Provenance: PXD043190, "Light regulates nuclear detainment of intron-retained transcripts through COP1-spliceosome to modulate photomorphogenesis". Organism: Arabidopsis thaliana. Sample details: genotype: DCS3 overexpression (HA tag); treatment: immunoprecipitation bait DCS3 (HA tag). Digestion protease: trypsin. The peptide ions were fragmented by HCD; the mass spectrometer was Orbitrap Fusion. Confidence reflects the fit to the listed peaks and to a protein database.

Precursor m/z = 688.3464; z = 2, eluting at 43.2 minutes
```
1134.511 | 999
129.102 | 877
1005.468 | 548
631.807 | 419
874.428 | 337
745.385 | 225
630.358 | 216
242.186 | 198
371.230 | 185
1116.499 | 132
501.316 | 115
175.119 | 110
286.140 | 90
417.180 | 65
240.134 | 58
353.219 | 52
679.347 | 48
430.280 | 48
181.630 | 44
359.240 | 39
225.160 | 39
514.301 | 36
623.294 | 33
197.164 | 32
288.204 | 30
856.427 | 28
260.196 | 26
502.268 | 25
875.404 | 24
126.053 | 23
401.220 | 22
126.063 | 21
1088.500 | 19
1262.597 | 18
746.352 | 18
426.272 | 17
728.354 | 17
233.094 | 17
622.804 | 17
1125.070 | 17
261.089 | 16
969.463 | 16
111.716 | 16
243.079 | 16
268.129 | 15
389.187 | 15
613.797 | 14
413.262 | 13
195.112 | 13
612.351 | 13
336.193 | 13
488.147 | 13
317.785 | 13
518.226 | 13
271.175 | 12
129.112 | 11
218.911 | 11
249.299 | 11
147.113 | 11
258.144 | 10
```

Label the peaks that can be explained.
175.119 = y1; 288.204 = y2; 359.240 = y3; 430.280 = y4; 501.316 = y5; 630.358 = y6; 745.385 = y7; 874.428 = y8; 1005.468 = y9; 1134.511 = y10; 1262.597 = y11; 631.807 = y11^2; 242.186 = b2; 371.230 = b3; 502.268 = b4; 1088.500 = b10; 271.175 = y2-17; 612.351 = y6-18; 728.354 = y7-17; 1116.499 = y10-18; 622.804 = y11-18^2; 623.294 = y11-17^2; 225.160 = b2-17; 353.219 = b3-18; 679.347 = parent-18^2; 233.094 = EM-28 internal; 240.134 = KE-18 internal; 243.079 = EM-18 internal; 258.144 = KE internal; 261.089 = EM internal; 389.187 = KEM internal; 518.226 = KEME internal

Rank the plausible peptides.
LKEMEDEAAALR
Certainty: 99%

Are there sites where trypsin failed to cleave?
The chain stayed uncut after K2, which makes 1.

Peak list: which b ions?
b2, b3, b4 and b10.

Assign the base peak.
The peak at m/z 1134.511 is assigned to y10, which represents the last 10 residues (EMEDEAAALR), charge 1+.